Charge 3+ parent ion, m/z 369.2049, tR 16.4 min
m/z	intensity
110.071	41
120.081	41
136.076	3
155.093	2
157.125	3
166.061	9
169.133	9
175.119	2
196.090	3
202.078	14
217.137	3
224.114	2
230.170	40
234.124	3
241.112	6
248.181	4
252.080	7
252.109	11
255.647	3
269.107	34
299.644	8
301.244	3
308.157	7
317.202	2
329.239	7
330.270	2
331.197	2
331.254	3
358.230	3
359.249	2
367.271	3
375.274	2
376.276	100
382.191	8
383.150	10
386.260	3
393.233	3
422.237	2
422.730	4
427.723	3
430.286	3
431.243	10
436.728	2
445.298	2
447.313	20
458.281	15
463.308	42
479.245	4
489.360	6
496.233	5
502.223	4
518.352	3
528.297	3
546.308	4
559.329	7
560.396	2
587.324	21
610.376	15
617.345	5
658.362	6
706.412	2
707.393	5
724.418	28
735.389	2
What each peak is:
| m/z | ion |
|---|---|
| 110.071 | imm H |
| 120.081 | imm F |
| 217.137 | a2 |
| 224.114 | internal HN-CO |
| 230.170 | intact tag |
| 241.112 | internal MH-CO |
| 252.109 | internal HN |
| 269.107 | internal MH |
| 359.249 | y1-NH3 |
| 376.276 | y1 |
| 382.191 | b3 |
| 383.150 | internal MHN |
| 422.237 | y5-H2O^2 |
| 422.730 | y5-NH3^2 |
| 431.243 | y5^2 |
| 445.298 | y2-H2O |
| 463.308 | y2 |
| 496.233 | b4 |
| 610.376 | y3 |
| 706.412 | y4-H2O |
| 707.393 | y4-NH3 |
| 724.418 | y4 |
Ranking: {"LMHNFSK[+229.1629]": 0.99}
Mods: a TMT 6/10/11-plex tag on K7; Chemical formula: C47[13C]4H81N12[15N]O12S; Monoisotopic mass: 1104.5953 Da; Precursor mass error: -2.2 ppm; Matched intensity: 65%; Bonds covered: 5 of 6; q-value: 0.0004; Source protein: Acyl-CoA dehydrogenase (EU348_13355, A0A411DP89); Protein positions: 35-41; Residues whose order the peaks leave open: L1-M2

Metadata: Source species: Chryseobacterium sp. P567. Sample conditions: strain: WX1; material: cells; time: 24 h; medium: doxycycline degradation medium. The peptides result from digestion with trypsin. Spectra were recorded on Orbitrap Exploris 480 using HCD fragmentation.